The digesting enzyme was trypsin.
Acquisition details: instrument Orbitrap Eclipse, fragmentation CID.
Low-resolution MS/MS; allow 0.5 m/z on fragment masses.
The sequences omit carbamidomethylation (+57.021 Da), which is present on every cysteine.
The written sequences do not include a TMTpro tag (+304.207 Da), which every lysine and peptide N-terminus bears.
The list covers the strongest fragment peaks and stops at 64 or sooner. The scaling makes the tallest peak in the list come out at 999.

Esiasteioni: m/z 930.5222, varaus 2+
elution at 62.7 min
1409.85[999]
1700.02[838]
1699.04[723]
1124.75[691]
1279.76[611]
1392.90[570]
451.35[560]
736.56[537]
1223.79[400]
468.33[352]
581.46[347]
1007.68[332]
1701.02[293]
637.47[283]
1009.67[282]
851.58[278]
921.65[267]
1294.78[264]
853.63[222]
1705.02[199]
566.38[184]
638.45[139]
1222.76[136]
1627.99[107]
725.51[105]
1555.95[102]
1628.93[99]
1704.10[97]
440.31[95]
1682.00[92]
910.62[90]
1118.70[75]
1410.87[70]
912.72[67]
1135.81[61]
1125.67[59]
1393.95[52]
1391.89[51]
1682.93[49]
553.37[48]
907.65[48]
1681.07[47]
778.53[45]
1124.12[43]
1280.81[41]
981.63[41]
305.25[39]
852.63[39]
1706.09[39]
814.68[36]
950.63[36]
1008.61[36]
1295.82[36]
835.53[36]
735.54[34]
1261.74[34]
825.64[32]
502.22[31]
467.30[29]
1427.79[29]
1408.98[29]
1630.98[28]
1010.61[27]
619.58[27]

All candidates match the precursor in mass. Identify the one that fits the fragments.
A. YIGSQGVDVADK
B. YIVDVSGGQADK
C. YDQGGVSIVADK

(A)
How many b and y ions does each candidate match? 21 for A, 12 for B and 11 for C.

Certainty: near certain, 99%
Labelled peaks: 440.31 a1, 451.35 y1, 468.33 b1, 553.37 a2, 566.38 y2, 581.46 b2, 619.58 y3-H2O, 637.47 y3, 638.45 b3, 725.51 b4, 736.56 y4, 825.64 a5, 835.53 b5-H2O, 851.58 y5, 852.63 y5 isotope, 853.63 b5, 910.62 b6, 921.65 p-H2O++, 950.63 y6, 981.63 a7, 1007.68 y7, 1008.61 y7 isotope, 1009.67 b7, 1010.61 b7 isotope, 1118.70 y8-NH3, 1124.75 b8, 1125.67 b8 isotope, 1135.81 y8, 1222.76 y9, 1223.79 b9, 1261.74 y10-H2O, 1279.76 y10, 1280.81 y10 isotope, 1294.78 b10, 1295.82 b10 isotope, 1391.89 b11-H2O, 1392.90 y11, 1393.95 y11 isotope, 1409.85 b11, 1410.87 b11 isotope